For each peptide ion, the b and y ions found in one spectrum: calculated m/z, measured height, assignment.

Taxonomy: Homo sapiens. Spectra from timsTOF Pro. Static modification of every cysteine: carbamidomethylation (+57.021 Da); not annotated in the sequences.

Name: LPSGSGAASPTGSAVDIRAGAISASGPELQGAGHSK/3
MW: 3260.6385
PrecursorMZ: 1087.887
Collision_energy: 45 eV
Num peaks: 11
428.23 42 y(4)
619.81 89 y(13)++
641.33 75 b(8)
728.36 44 b(9)
819.42 100 y(18)++
1012.52 31 b(23)++
1023.52 45 y(10)
1080.54 81 y(11)
1168.60 54 b(27)++
1325.64 59 y(14)
1566.79 51 y(17)

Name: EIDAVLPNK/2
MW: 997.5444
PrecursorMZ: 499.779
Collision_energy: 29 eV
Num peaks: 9
261.16 73 y(2)
358.21 52 y(3)
429.20 81 b(4)
471.29 66 y(4)
528.27 64 b(5)
570.36 79 y(5)
641.40 100 y(6)
738.40 54 b(7)
756.43 88 y(7)

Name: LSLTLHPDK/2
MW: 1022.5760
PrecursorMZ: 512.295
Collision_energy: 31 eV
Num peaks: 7
359.19 93 y(3)
496.25 73 y(4)
609.34 100 y(5)
710.38 35 y(6)
823.47 82 y(7)
877.48 11 b(8)
910.50 92 y(8)

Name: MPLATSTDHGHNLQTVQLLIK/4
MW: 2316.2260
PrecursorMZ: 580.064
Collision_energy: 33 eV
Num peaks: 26
342.18 71 b(3)
373.28 58 y(3)
486.36 100 y(4)
514.27 35 b(5)
528.34 45 y(9)++
574.76 60 b(11)++
614.42 92 y(5)
631.78 51 b(12)++
688.32 6 b(13)++
702.35 68 b(7)
713.49 54 y(6)
752.35 53 b(14)++
802.88 60 b(15)++
814.54 36 y(7)
817.38 14 b(8)
852.41 82 b(16)++
902.49 8 y(16)++
916.44 20 b(17)++
942.60 60 y(8)
953.01 60 y(17)++
954.43 66 b(9)
988.53 56 y(18)++
1011.46 17 b(10)
1055.68 25 y(9)
1148.52 38 b(11)
1169.73 23 y(10)

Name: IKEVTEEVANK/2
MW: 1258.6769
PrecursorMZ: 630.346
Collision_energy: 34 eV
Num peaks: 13
371.23 58 b(3)
431.26 8 y(4)
470.30 39 b(4)
560.30 100 y(5)
571.34 69 b(5)
689.35 57 y(6)
790.39 70 y(7)
829.43 70 b(7)
889.46 39 y(8)
928.50 33 b(8)
999.54 37 b(9)
1018.51 58 y(9)
1146.60 58 y(10)